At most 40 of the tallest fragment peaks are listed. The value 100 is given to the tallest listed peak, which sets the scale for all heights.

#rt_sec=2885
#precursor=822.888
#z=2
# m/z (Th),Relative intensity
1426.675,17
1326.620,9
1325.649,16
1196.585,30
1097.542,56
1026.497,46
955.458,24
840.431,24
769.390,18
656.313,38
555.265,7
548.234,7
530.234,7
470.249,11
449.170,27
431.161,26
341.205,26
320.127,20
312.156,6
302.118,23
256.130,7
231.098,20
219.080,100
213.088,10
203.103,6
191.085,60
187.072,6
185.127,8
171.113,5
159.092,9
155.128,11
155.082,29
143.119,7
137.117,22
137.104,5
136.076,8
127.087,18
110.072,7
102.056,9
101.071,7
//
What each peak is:
155.13  y_1 +K(+8)
341.21  y_2 +W
470.25  y_3 +E
656.31  y_5 +GE
769.39  y_6 +L
840.43  y_7 +A
955.46  y_8 +D
1026.50  y_9 +A
1097.54  y_10 +A
1196.59  y_11 +V
1325.65  y_12 +E
1426.68  y_13 +T
219.08  b_2 +M(ox)A
320.13  b_3 +T
449.17  b_4 +E
548.23  b_5 +V
137.12  y_1-H2O
155.08  b_2-CH4SO
256.13  b_3-CH4SO
302.12  b_3-H2O
431.16  b_4-H2O
530.23  b_5-H2O
191.09  a_2
143.12  int. VA-CO
171.11  int. VA
185.13  int. AL
187.07  int. AD
203.10  int. TE-CO
213.09  int. TE-H2O
231.10  int. TE
102.06  Imm-E
159.09  Imm-W
Interpretation: M(ox)ATEVAADALGEEWK(+8) (confidence 0.99)
Calculated mass: 1643.7592 Da; Explained intensity: 92%; Bond coverage: 12 of 14; Protein match: Small ribosomal subunit protein eS6 (RPS6, P62753); Location: 32-46

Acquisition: Experimental condition: organism: Homo sapiens; hepatitis C virus; strain: Huh7.5; material: cell lysate streptavidin pull-down; extract: biotinylated proteins, streptavidin enrichment, in-gel trypsin digest. Protein cleavage by trypsin. Tandem mass spectra were obtained on Q Exactive by means of HCD fragmentation.